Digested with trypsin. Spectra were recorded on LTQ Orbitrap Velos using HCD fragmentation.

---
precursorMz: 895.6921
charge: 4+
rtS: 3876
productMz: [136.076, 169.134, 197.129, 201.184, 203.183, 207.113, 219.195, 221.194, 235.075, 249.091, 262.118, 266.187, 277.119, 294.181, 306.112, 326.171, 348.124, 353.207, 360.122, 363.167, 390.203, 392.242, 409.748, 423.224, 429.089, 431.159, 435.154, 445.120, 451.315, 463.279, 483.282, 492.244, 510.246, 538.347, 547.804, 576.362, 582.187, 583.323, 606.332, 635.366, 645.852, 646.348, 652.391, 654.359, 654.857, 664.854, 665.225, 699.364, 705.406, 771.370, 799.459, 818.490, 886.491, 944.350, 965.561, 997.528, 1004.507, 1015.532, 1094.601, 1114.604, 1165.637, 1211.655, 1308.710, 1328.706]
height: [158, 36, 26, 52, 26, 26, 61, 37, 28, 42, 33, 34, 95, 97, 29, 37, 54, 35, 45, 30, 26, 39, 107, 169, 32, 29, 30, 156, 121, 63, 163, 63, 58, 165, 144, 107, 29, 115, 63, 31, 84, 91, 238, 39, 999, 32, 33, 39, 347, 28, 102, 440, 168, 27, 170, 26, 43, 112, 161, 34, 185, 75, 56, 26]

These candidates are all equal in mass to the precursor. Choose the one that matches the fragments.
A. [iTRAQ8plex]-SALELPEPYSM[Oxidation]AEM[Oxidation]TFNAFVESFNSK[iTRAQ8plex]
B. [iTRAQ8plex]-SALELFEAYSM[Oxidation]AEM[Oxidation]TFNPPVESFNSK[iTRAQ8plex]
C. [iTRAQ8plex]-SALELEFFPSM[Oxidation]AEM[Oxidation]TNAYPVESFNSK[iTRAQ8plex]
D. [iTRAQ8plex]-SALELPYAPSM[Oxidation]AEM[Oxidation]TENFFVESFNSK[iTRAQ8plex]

B. b and y ions matched in the spectrum: 12 for A, 20 for B, 16 for C and 12 for D.

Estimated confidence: 0.99
Annotation:
| m/z | ion |
|---|---|
| 654.86 | y9(2+) |
| 818.49 | b5 |
| 705.41 | b4 |
| 652.39 | y3 |
| 1165.64 | b8 |
| 965.56 | b6 |
| 423.22 | internal-PPVE |
| 886.49 | y5 |
| 538.35 | y2 |
| 1094.60 | b7 |
| 136.08 | imm Y |
| 451.32 | y1 |
| 1015.53 | y6 |
| 576.36 | b3 |
| 799.46 | y4 |
| 294.18 | internal-PPV |
| 277.12 | internal-FE |
| 646.35 | y9-NH3(2+) |
| 645.85 | y9-H2O(2+) |
| 1211.66 | y8 |
| 463.28 | b2 |
| 606.33 | y8(2+) |
| 1308.71 | y9 |
| 348.12 | internal-M[Oxidation]AE |
| 249.09 | internal-M[Oxidation]T |
| 392.24 | b1 |
| 326.17 | internal-PVE |
| 169.13 | internal-PV-CO |
| 1114.60 | y7 |
| 262.12 | internal-FN |
| 635.37 | y3-NH3 |
| 363.17 | internal-TFN |
| 435.15 | internal-SM[Oxidation]AE |
| 306.11 | internal-SM[Oxidation]A |
| 235.08 | internal-SM[Oxidation] |
| 197.13 | internal-PV |
| 1328.71 | b9 |
| 997.53 | y6-H2O |
| 390.20 | internal-ELF |